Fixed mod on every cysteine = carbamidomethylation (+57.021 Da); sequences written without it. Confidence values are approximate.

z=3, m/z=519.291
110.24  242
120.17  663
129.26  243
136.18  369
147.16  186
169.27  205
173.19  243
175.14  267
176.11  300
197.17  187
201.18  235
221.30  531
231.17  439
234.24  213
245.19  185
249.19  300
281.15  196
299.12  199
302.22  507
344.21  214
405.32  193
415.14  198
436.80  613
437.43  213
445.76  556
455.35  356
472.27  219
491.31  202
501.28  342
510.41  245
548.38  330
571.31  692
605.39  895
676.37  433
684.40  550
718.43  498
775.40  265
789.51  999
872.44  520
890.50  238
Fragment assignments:
571.31  b5
436.80  y8++
684.40  b6
872.44  y8
676.37  y6
775.40  y7
472.27  b4
234.24  y2
281.15  y5++
147.16  y1
Top candidate: KDEVVLPVDEVVSK
Confidence: almost certain, 99%
Modified residues: none
Calculated monoisotopic mass: 1554.8505 Da
Explained intensity: 27%
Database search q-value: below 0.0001
Protein: Uncharacterized protein (SPN3US_0115, G5DEK8)
Residues: 208-221
Taxon: Salmonella phage
Measured neutral mass: 1554.851 Da
Residues whose order the peaks leave open: K1-V4, E10-V12

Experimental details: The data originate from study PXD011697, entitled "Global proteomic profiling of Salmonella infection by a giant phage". The biological source of the sample is Salmonella phage SPN3US. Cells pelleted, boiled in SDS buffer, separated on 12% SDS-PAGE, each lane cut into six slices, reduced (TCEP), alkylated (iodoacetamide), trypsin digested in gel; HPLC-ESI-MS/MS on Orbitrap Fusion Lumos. Experimental condition: material: cells; medium: M9CA medium with glucose. The protein sample was treated with trypsin for digestion. Instrument: Orbitrap Fusion Lumos. Low-resolution MS/MS; allow 0.5 m/z on fragment masses.